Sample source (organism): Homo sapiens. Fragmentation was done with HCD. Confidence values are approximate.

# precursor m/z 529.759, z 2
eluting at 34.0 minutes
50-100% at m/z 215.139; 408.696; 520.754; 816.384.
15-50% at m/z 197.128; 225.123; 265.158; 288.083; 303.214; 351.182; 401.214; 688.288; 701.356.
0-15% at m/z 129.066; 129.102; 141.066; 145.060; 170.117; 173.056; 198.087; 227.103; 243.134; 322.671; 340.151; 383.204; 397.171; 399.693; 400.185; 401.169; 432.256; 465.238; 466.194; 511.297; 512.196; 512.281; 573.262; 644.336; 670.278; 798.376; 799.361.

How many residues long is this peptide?
Peptide length = 9 residues.

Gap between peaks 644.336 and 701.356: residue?
The gap amounts to 57.020; the matching residue is glycine (G) at residue mass 57.021.

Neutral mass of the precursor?
Neutral mass: 1057.503 Da; formula: (m/z − 1.00728) × 2.

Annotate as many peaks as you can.
- 303.214: y2
- 432.256: y3
- 265.158: y4++
- 644.336: y5
- 322.671: y5++
- 701.356: y6
- 351.182: y6++
- 816.384: y7
- 408.696: y7++
- 465.238: y8++
- 243.134: b2
- 129.102: y1-H2O
- 511.297: y4-H2O
- 512.281: y4-NH3
- 798.376: y7-H2O
- 799.361: y7-NH3
- 399.693: y7-H2O++
- 400.185: y7-NH3++
- 225.123: b2-H2O
- 340.151: b3-H2O
- 397.171: b4-H2O
- 512.196: b5-H2O
- 215.139: a2
- 520.754: prec-H2O++
- 145.060: internal DG-CO
- 173.056: internal DG
- 227.103: internal PE
- 288.083: internal DGD
- 383.204: internal PER
- 401.169: internal LDGD

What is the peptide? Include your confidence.
  ELDGDPERK (0.99)

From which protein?
AT-rich interactive domain-containing protein 3B (ARID3B, Q8IVW6), residues 211 to 219.

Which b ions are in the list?
b2.

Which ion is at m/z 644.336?
The peak at m/z 644.336 is y5: the last 5 residues (DPERK), charge 1+.

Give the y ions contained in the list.
y2, y3, y4, y5, y6, y7 and y8.